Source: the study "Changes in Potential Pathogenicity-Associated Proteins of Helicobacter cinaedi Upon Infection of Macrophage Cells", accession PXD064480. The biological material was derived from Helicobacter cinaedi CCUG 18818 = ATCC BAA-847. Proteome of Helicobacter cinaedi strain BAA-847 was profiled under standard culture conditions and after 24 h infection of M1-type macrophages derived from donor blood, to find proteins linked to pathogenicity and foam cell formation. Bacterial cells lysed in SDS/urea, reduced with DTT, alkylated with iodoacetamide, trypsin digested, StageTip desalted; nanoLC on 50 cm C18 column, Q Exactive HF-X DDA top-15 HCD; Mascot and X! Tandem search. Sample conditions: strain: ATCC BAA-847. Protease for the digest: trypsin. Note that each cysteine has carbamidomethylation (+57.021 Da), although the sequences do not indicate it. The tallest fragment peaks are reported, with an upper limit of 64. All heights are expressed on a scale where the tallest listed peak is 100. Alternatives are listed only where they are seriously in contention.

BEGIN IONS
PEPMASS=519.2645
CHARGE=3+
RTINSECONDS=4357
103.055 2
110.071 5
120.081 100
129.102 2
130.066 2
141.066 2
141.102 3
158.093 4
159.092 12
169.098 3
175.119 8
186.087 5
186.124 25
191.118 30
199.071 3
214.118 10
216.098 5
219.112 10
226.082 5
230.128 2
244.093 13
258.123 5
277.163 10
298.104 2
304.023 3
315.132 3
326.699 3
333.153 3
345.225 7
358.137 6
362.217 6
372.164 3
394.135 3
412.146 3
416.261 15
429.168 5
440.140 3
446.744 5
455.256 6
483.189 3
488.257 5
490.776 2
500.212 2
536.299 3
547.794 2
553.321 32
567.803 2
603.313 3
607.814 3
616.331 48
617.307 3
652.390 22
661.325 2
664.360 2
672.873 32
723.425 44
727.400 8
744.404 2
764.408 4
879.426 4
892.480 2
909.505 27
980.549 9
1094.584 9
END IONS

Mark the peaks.
imm. F at 120.081 | y7 at 723.425 | y5 at 553.321 | a2 at 191.118 | y8 at 909.505 | y6 at 652.390 | y4 at 416.261 | internal NE at 244.093 | imm. W at 159.092 | b2 at 219.112 | y5++ at 277.163 | y9 at 980.549 | y10 at 1094.584 | y1 at 175.119 | y3 at 345.225 | y8++ at 455.256 | y7++ at 362.217 | internal NEN at 358.137 | internal NE-H2O at 226.082 | internal AN at 186.087 | internal NE-CO at 216.098 | y8-NH3++ at 446.744 | imm. H at 110.071 | internal AW at 258.123 | y1-NH3 at 158.093 | y6++ at 326.699 | internal NAW at 372.164 | y11-H2O++ at 603.313 | y5-NH3 at 536.299 | b3 at 333.153 | internal ANE at 315.132 | y10++ at 547.794 | internal AW-CO at 230.128 | y8-NH3 at 892.480 | y9++ at 490.776

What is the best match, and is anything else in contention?
FANENAWAVHAGLR, secure, 99%

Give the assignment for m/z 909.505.
The peak at m/z 909.505 is assigned to y8, which represents the last 8 residues (WAVHAGLR), charge 1+.